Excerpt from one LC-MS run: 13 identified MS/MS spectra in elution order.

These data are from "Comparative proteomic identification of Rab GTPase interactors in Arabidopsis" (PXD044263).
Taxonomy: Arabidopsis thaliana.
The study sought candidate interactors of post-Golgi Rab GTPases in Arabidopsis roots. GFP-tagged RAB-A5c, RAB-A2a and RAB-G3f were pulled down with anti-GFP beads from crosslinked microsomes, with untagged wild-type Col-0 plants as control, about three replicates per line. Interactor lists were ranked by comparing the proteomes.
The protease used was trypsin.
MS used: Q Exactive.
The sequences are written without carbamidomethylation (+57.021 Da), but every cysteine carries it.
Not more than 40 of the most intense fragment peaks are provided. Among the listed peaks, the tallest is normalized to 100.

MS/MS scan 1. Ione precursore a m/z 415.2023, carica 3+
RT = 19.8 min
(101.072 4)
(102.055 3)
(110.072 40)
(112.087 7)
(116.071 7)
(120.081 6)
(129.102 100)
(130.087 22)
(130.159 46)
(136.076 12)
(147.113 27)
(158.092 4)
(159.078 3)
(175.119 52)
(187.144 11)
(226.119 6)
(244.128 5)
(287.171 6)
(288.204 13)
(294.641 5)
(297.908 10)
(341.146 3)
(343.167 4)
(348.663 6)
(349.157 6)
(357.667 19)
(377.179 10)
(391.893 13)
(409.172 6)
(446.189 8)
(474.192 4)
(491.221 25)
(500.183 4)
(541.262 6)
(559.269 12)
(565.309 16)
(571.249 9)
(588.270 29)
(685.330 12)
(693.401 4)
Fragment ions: 175.119 (y1 +R); 377.179 (y3 +SD); 491.221 (y4 +N); 588.270 (y5 +P); 294.641 (y5^2+); 685.330 (y6 +P); 343.167 (y6^2+); 559.269 (b5); 158.092 (y1-NH3); 474.192 (y4-NH3); 571.249 (y5-NH3); 541.262 (b5-H2O); 446.189 (int DKSD); 112.087 (R-NH3 immonium)
Call: LDKSDPPNSDR 99%
Modified residues: none

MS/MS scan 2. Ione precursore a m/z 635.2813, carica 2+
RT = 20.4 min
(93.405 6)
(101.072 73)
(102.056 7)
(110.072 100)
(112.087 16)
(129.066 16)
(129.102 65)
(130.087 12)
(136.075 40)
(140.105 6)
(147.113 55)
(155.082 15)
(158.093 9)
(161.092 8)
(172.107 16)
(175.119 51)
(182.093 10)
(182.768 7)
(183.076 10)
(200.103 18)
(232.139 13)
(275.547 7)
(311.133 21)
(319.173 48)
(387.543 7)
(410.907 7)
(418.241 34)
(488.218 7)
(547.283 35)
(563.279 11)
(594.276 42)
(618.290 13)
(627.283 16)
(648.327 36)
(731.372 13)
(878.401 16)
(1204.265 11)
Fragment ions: 175.119 (y1 +R); 232.139 (y2 +G); 319.173 (y3 +S); 418.241 (y4 +V); 547.283 (y5 +E); 648.327 (y6 +T); 200.103 (b2 +QA); 158.093 (y1-NH3); 731.372 (y7-CH4SO); 878.401 (y8-CH4SO); 182.093 (b2-H2O); 183.076 (b2-NH3); 311.133 (b3-NH3); 101.072 (a1); 172.107 (a2); 102.056 (E immonium); 112.087 (R-NH3 immonium)
Call: QAQM[Oxidation]M[Oxidation]TEVSGR 99%
Modified residues: oxidation on M4 and oxidation on M5

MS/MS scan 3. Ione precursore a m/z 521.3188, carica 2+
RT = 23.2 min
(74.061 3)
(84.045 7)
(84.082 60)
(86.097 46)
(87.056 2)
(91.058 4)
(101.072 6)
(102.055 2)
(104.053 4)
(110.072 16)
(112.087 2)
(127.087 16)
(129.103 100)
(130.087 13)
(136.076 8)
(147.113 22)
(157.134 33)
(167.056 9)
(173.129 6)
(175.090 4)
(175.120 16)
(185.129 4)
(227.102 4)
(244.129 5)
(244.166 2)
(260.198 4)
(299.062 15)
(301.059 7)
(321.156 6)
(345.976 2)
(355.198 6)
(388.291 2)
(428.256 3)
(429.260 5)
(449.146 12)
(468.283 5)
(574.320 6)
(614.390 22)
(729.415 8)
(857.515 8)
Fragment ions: 147.113 (y1 +K); 260.198 (y2 +L); 388.291 (y3 +K); 614.390 (y5 +PE); 729.415 (y6 +D); 857.515 (y7 +K); 429.260 (y7^2+); 185.129 (b2 +AI); 428.256 (b4 +KD); 129.103 (y1-H2O); 130.087 (y1-NH3); 157.134 (a2); 355.198 (int PEK); 468.283 (int PEKL); 84.045 (E-H2O immonium); 84.082 (K-NH3 immonium); 86.097 (L/I immonium); 102.055 (E immonium)
Call: AIKDPEKLK 99%
Modified residues: none

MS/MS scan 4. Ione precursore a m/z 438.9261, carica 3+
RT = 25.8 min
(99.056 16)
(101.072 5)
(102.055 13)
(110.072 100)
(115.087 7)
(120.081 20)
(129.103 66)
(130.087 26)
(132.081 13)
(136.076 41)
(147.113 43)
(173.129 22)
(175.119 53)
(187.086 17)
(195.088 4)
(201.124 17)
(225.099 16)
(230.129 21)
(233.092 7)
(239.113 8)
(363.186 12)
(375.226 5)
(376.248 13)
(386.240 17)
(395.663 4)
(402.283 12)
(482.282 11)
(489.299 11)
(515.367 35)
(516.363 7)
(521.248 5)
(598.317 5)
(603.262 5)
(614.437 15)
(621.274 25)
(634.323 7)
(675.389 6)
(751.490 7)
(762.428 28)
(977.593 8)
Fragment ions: 175.119 (y1 +R); 402.283 (y3 +VK); 515.367 (y4 +L); 614.437 (y5 +V); 751.490 (y6 +H); 376.248 (y6^2+); 977.593 (y8 +PE); 489.299 (y8^2+); 201.124 (b2 +LS); 173.129 (a2); 102.055 (E immonium); 110.072 (H immonium)
Call: LSHPEHVLVKR 99%
Modified residues: none

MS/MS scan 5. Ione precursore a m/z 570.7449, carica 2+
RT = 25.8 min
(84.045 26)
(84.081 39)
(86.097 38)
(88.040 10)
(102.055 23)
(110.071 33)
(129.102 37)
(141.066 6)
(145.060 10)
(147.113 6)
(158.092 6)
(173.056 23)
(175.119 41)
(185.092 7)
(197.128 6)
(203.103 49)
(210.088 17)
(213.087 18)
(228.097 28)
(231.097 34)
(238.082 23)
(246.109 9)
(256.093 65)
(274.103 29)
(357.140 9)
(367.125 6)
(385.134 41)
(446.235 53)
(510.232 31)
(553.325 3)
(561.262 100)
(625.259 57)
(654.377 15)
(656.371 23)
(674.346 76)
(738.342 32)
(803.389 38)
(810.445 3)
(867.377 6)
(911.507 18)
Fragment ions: 175.119 (y1 +R); 510.232 (y4 +STM[Oxidation]); 625.259 (y5 +D); 738.342 (y6 +I); 867.377 (y7 +E); 173.056 (b2 +DG); 274.103 (b3 +T); 158.092 (y1-NH3); 446.235 (y4-CH4SO); 561.262 (y5-CH4SO); 674.346 (y6-CH4SO); 803.389 (y7-CH4SO); 256.093 (b3-H2O); 385.134 (b4-H2O); 88.040 (a1); 145.060 (a2); 246.109 (a3); 84.045 (E-H2O immonium); 86.097 (L/I immonium); 102.055 (E immonium)
Call: DGTEIDSTM[Oxidation]R 99%
Modified residues: oxidation on M9

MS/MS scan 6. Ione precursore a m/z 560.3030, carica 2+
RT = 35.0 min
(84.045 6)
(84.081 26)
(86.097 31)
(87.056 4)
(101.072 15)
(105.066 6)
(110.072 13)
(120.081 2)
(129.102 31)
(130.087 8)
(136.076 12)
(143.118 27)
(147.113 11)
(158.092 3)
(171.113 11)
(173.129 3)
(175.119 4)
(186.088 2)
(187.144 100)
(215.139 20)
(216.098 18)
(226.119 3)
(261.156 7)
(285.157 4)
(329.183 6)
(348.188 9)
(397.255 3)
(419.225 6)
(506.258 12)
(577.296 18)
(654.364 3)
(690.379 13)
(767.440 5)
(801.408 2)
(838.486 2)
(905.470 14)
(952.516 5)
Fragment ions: 147.113 (y1 +K); 261.156 (y2 +N); 348.188 (y3 +S); 419.225 (y4 +A); 506.258 (y5 +S); 577.296 (y6 +A); 690.379 (y7 +L); 905.470 (y9 +SQ); 215.139 (b2 +TL); 129.102 (y1-H2O); 130.087 (y1-NH3); 801.408 (y8-NH3); 187.144 (a2); 216.098 (int SQ); 329.183 (int LSQ); 84.045 (Q-NH3 immonium); 84.081 (K-NH3 immonium); 86.097 (L/I immonium); 87.056 (N immonium); 101.072 (Q immonium)
Call: TLSQLASASNK 99%
Modified residues: none

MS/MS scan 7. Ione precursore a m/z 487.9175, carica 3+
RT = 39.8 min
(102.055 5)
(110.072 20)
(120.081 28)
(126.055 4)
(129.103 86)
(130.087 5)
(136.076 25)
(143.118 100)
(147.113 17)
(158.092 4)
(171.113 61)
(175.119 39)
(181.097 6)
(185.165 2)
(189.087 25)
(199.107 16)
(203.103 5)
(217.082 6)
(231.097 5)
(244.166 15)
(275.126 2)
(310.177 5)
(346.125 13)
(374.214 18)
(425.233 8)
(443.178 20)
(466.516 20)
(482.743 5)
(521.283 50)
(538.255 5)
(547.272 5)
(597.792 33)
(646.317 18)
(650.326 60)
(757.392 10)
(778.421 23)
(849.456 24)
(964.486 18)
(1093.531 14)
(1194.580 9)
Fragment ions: 175.119 (y1 +R); 374.214 (y3 +AQ); 521.283 (y4 +F); 650.326 (y5 +E); 778.421 (y6 +K); 849.456 (y7 +A); 425.233 (y7^2+); 964.486 (y8 +D); 482.743 (y8^2+); 1093.531 (y9 +E); 547.272 (y9^2+); 1194.580 (y10 +T); 597.792 (y10^2+); 646.317 (y11^2+ +P); 171.113 (b2 +AV); 158.092 (y1-NH3); 143.118 (a2); 181.097 (int PT-H2O); 199.107 (int PT); 203.103 (int TE-CO); 231.097 (int TE); 346.125 (int TED); 443.178 (int PTED); 102.055 (E immonium); 120.081 (F immonium)
Call: AVPTEDAKEFAQR 99%
Modified residues: none

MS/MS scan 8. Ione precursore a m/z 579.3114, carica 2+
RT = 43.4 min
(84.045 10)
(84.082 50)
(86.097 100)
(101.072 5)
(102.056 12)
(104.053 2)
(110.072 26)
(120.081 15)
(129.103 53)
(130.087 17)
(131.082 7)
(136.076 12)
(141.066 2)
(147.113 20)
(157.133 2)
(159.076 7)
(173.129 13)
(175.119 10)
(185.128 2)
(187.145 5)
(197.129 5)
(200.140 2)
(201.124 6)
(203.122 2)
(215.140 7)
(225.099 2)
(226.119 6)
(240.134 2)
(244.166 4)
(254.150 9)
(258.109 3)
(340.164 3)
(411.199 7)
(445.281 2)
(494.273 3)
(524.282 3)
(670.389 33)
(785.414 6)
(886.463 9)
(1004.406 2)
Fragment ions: 147.113 (y1 +K); 445.281 (y4 +NAL); 670.389 (y6 +PQ); 785.414 (y7 +D); 886.463 (y8 +T); 159.076 (b2 +AS); 129.103 (y1-H2O); 130.087 (y1-NH3); 141.066 (b2-H2O); 254.150 (b3-H2O); 131.082 (a2); 244.166 (a3); 157.133 (int AL-CO); 173.129 (int SL-CO); 185.128 (int AL); 187.145 (int LT-CO); 197.129 (int LT-H2O); 201.124 (int SL); 215.140 (int LT); 226.119 (int PQ); 340.164 (int PQN); 411.199 (int PQNA); 524.282 (int PQNAL); 84.045 (Q-NH3 immonium); 84.082 (K-NH3 immonium); 86.097 (L/I immonium); 101.072 (Q immonium)
Call: ASLTDPQNALK 99%
Modified residues: none

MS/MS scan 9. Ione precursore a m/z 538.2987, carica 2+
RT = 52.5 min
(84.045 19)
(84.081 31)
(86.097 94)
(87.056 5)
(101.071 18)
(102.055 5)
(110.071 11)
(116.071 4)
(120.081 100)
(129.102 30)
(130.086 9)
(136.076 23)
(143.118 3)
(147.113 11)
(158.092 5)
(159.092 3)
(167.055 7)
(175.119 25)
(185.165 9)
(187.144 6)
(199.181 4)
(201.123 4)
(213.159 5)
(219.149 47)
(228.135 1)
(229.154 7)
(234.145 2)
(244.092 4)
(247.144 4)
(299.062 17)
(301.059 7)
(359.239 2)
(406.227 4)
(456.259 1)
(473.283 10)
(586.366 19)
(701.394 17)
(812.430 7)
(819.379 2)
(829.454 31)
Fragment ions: 175.119 (y1 +R); 359.239 (y3 +AL); 473.283 (y4 +N); 586.366 (y5 +I); 701.394 (y6 +D); 829.454 (y7 +Q); 247.144 (b2 +FV); 158.092 (y1-NH3); 456.259 (y4-NH3); 812.430 (y7-NH3); 406.227 (y7-H2O^2+); 219.149 (a2); 228.135 (int VQ); 244.092 (int QD); 84.045 (Q-NH3 immonium); 86.097 (L/I immonium); 87.056 (N immonium); 101.071 (Q immonium); 120.081 (F immonium)
Call: FVQDINALR 99%
Modified residues: none

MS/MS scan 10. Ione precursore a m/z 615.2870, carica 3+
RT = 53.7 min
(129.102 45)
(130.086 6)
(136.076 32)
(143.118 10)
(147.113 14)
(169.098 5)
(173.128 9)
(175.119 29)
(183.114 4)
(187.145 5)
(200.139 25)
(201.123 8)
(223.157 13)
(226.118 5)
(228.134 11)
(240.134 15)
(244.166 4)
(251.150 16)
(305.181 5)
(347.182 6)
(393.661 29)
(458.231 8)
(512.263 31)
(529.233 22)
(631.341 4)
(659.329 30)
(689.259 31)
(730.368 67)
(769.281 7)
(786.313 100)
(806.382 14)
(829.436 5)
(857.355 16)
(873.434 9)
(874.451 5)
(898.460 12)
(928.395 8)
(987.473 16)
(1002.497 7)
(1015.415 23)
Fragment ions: 175.119 (y1 +R); 529.233 (y4 +GHC); 689.259 (y5 +C); 786.313 (y6 +P); 393.661 (y6^2+); 857.355 (y7 +A); 928.395 (y8 +A); 1015.415 (y9 +S); 251.150 (b2 +HL); 512.263 (b4 +NF); 659.329 (b5 +F); 730.368 (b6 +A); 829.436 (b7 +V); 769.281 (y6-NH3); 347.182 (b3-H2O); 898.460 (b8-H2O); 223.157 (a2); 169.098 (int AP); 200.139 (int LN-CO); 228.134 (int LN); 240.134 (int AAP)
Call: HLNFFAVSAAPCGHCR 99%
Modified residues: only the fixed ones

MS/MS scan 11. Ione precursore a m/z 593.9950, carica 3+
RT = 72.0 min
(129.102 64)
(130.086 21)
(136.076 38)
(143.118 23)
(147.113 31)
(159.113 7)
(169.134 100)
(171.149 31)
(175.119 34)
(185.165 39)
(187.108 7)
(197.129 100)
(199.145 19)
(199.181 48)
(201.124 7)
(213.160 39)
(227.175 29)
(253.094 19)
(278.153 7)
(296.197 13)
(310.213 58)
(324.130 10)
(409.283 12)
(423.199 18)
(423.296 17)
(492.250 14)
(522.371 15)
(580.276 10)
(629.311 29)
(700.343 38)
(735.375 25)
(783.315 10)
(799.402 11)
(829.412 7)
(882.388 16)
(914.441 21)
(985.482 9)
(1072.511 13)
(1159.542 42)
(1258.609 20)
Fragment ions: 147.113 (y1 +K); 278.153 (y2 +M); 492.250 (y4 +DV); 629.311 (y5 +H); 700.343 (y6 +A); 914.441 (y8 +DV); 985.482 (y9 +A); 1072.511 (y10 +S); 1159.542 (y11 +S); 580.276 (y11^2+); 1258.609 (y12 +V); 197.129 (b2 +VP); 296.197 (b3 +V); 409.283 (b4 +L); 522.371 (b5 +I); 129.102 (y1-H2O); 130.086 (y1-NH3); 169.134 (a2); 159.113 (int VS-CO); 185.165 (int VL-CO); 187.108 (int VS); 199.181 (int LI-CO); 213.160 (int VL); 227.175 (int LI); 253.094 (int HD); 310.213 (int PVL); 324.130 (int AHD); 423.199 (int DVAH); 423.296 (int PVLI)
Call: VPVLIVSSADVAHDVMK 99%
Modified residues: none

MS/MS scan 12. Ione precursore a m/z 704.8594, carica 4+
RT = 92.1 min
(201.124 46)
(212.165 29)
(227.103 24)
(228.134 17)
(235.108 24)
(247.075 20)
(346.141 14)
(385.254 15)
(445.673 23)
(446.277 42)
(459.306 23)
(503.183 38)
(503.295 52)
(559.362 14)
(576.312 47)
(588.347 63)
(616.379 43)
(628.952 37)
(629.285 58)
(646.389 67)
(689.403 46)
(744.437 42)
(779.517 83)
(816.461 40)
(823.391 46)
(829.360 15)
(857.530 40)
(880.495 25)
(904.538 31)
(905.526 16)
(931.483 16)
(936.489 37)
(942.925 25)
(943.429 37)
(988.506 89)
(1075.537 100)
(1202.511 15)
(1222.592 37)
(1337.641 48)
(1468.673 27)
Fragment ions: 459.306 (y4); 588.347 (y5 +E); 816.461 (y7 +ID); 931.483 (y8 +D); 988.506 (y9 +G); 1075.537 (y10 +S); 1222.592 (y11 +F); 1337.641 (y12 +D); 1468.673 (y13 +M); 823.391 (b7); 936.489 (b8 +I); 385.254 (y3-NH3); 346.141 (int VMD)
Call: SKYSQTQILTVVMDFSGDIDEGVKR 90%
Modified residues: none
Likely co-fragmented peptide: IPEVHIPEEPILQLASGLR [z=3] - 503.295 (y5); 576.312 (b5); 616.379 (y6); 689.403 (b6); 744.437 (y7)

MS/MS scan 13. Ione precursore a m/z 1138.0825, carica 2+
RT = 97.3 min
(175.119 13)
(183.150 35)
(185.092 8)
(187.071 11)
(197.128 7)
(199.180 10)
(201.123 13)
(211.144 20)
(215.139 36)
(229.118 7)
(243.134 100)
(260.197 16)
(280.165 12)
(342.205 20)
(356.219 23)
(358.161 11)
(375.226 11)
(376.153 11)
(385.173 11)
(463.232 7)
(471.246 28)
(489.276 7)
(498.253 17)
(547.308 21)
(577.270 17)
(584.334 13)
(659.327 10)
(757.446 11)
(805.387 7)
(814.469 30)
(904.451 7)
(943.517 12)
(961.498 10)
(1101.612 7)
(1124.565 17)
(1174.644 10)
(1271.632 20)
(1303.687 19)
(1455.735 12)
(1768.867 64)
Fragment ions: 260.197 (y2 +IK); 375.226 (y3 +D); 547.308 (y5 +TA); 757.446 (y7 +PI); 814.469 (y8 +G); 943.517 (y9 +E); 243.134 (b2 +LE); 356.219 (b3 +I); 584.334 (b5 +ID); 215.139 (a2); 342.205 (int IID); 358.161 (int DIE); 471.246 (int EIID); 498.253 (int PITAD)
Call: LEIIDIEMNNFEGPITADIK 90%
Modified residues: none